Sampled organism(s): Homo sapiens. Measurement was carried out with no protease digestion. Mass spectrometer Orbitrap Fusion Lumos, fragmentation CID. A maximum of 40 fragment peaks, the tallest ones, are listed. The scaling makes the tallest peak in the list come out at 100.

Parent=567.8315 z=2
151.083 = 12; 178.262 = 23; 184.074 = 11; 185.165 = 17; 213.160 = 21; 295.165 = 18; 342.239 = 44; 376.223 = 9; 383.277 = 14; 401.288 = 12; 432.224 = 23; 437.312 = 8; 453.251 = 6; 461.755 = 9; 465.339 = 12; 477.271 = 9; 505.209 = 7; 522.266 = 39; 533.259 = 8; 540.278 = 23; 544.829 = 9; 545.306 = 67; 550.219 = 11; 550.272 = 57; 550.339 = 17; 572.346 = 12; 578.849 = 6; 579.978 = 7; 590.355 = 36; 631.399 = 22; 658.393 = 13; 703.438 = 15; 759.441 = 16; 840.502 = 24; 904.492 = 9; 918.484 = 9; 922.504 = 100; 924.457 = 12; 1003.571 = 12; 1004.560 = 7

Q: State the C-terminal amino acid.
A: Leucine or isoleucine, i.e. L/I.

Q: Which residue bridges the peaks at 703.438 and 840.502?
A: Measured gap 137.064 versus residue mass 137.059: a match to histidine (H).

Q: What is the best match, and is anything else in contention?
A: VIYTLIHYI
Match confidence: 99%

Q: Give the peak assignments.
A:
* 185.165 = a2
* 213.160 = b2
* 295.165 = y2
* 376.223 = b3
* 432.224 = y3
* 461.755 = y7(2+)
* 477.271 = b4
* 545.306 = y4
* 572.346 = b5-18
* 590.355 = b5
* 658.393 = y5
* 703.438 = b6
* 759.441 = y6
* 840.502 = b7
* 904.492 = y7-18
* 922.504 = y7

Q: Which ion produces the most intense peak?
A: The peak at m/z 922.504 is y7: the last 7 residues (YTLIHYI), charge 1+.